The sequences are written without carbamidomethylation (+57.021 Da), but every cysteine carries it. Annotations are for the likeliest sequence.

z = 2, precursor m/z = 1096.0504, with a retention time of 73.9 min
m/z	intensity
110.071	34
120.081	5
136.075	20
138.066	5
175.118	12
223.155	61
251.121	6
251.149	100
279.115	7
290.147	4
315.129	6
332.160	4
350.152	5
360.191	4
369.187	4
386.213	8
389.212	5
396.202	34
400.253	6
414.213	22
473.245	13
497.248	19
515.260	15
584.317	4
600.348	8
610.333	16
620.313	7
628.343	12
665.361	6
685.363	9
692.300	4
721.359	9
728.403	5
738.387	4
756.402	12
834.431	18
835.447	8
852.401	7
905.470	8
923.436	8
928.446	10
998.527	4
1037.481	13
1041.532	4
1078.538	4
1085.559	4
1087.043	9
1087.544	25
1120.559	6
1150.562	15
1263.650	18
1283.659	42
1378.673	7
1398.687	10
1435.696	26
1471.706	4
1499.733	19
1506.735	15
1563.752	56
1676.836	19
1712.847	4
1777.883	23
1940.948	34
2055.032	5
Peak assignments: -
Sequence: unassigned

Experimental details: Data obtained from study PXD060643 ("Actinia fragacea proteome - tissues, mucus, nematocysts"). organism=Actinia fragacea. The sample: material: nematocysts; extract: SDT buffer protein extract, trypsin digest. The enzyme used for digestion was trypsin. Spectra from Q Exactive HF.